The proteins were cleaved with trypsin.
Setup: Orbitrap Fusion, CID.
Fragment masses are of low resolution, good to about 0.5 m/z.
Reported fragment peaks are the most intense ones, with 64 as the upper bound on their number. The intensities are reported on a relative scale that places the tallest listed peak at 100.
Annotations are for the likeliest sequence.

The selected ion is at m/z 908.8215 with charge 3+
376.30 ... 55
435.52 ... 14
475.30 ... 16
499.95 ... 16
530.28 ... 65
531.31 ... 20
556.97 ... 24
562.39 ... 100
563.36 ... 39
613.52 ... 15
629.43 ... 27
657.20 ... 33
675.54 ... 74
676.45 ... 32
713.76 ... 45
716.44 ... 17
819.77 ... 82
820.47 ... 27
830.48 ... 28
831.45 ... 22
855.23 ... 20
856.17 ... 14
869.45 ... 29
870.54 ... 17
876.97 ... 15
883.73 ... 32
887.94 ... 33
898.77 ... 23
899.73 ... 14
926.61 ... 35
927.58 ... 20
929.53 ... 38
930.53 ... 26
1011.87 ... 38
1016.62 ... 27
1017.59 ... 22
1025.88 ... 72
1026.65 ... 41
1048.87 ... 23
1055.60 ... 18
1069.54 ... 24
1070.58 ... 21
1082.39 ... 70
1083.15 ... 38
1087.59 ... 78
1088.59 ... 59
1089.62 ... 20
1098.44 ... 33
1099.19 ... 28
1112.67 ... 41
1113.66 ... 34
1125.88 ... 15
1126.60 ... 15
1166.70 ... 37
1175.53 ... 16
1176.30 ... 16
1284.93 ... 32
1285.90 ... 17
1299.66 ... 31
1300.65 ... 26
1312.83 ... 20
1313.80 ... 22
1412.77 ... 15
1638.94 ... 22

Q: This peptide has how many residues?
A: A total of 24 residues.

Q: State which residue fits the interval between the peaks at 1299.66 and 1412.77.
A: Gap 113.11: leucine or isoleucine (L/I), residue mass 113.08.

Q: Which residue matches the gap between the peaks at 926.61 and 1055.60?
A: Delta = 128.99; match: glutamate (E) (residue mass 129.04).

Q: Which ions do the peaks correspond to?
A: 376.30 y1, 435.52 y5(2+), 475.30 y2, 530.28 b4, 531.31 b4 M+1, 556.97 y8(2+), 562.39 y3, 563.36 y3 M+1, 613.52 y9(2+), 629.43 b5, 657.20 y10(2+), 675.54 y4, 676.45 y4 M+1, 716.44 b6, 819.77 y13(2+), 830.48 b8, 855.23 y14(2+), 869.45 y5, 870.54 y5 M+1, 898.77 y15(2+), 926.61 y6, 927.58 y6 M+1, 929.53 b9, 930.53 b9 M+1, 1016.62 b10 or b20-18(2+), 1025.88 b20(2+), 1048.87 y19(2+), 1055.60 y7, 1069.54 b11-18, 1082.39 b21(2+), 1087.59 b11, 1088.59 b11 M+1, 1098.44 y20(2+), 1112.67 y8, 1113.66 y8 M+1, 1125.88 b22(2+), 1175.53 b23(2+), 1299.66 b13, 1300.65 b13 M+1, 1312.83 y10, 1412.77 b14

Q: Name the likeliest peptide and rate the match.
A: {"[TMT6plex]-GGADVSGGVSAPDISLGEGH[Carbamidomethyl]LSVK[TMT6plex]": "strong"}

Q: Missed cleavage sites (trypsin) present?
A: No missed sites.